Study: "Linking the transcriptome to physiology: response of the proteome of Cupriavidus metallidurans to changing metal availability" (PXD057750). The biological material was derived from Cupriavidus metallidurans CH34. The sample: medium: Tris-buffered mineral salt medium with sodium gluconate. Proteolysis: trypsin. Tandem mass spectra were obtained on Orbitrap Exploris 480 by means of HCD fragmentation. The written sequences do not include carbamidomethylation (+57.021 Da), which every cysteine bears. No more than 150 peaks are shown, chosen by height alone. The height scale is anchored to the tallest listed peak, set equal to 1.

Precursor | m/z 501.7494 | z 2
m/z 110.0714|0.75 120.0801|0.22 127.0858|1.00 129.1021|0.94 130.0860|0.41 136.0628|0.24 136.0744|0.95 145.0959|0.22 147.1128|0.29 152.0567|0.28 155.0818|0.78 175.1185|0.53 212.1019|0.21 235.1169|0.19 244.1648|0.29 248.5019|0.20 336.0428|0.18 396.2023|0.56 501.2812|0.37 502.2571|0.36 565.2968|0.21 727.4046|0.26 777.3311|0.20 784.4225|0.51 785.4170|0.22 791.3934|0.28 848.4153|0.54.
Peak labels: y1 = 147.1128, y5 = 565.2968, y7 = 791.3934, y7^2 = 396.2023, y8 = 848.4153, b2 = 155.0818, b3 = 212.1019, y1-H2O = 129.1021, y1-NH3 = 130.0860, y8-CH4SO = 784.4225, a2 = 127.0858
Top hit: GPGPEASM[Oxidation]LK
ID confidence: 90%
Modifications: oxidation on M8
Formula: C42H71N11O15S
Theoretical neutral mass: 1001.4852 Da
Precursor mass error: -0.9 ppm
Bond coverage: 4 of 9
Source protein: Acyl-CoA dehydrogenase (Rmet_0944, Q1LPU6)
Position in protein: 313-322
Precursor neutral mass: 1001.484 Da
Stretches of unproven order: G1-P2, P4-E5, A6-L9